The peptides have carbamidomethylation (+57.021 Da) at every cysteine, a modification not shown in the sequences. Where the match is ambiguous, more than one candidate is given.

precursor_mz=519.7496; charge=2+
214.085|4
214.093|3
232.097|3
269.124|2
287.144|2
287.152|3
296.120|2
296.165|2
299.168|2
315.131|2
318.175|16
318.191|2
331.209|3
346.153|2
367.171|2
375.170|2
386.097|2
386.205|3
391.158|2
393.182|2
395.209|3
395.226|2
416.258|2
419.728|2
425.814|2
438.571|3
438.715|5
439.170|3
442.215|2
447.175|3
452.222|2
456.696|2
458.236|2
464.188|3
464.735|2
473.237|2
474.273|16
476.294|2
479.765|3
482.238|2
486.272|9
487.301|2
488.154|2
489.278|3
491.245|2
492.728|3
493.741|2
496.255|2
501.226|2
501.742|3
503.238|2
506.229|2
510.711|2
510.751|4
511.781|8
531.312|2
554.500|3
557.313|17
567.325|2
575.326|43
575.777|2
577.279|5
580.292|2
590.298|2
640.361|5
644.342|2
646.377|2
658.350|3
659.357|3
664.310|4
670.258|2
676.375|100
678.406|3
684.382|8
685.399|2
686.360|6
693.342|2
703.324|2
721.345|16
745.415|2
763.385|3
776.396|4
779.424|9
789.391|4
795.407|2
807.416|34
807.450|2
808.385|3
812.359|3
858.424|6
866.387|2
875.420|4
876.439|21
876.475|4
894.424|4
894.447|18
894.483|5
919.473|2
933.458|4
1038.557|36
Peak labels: {"318.175": "y3 +PTT", "474.273": "y4 +R", "575.326": "y5 +T", "676.375": "y6 +T", "807.416": "y7 +M", "894.447": "y8 +S", "491.245": "y9++ +S", "232.097": "b3 +GSS", "464.188": "b5 +MT", "721.345": "b7 +TR", "557.313": "y5-H2O", "659.357": "y6-NH3", "789.391": "y7-H2O", "395.209": "y7-H2O++", "876.439": "y8-H2O", "438.715": "y8-H2O++", "482.238": "y9-H2O++", "214.085": "b3-H2O", "703.324": "b7-H2O", "693.342": "a7", "510.751": "precursor-H2O++"}
Candidate sequences:
1. GSSMTTRPTT (prob. 0.99)
Calculated mass: 1037.4812 Da
Error: +3.4 ppm
Bonds covered: 7 of 9
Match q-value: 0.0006
Measured neutral mass: 1037.485 Da

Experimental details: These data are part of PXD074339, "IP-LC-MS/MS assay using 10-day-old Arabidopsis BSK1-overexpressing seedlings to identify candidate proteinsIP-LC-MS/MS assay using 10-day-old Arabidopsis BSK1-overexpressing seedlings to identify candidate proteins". The sample was sourced from Arabidopsis thaliana. Conditions of this sample: material: seedlings; time: 10 days; extract: anti-GFP immunoprecipitation. Digestion enzyme: trypsin. These are CID spectra acquired on timsTOF Pro.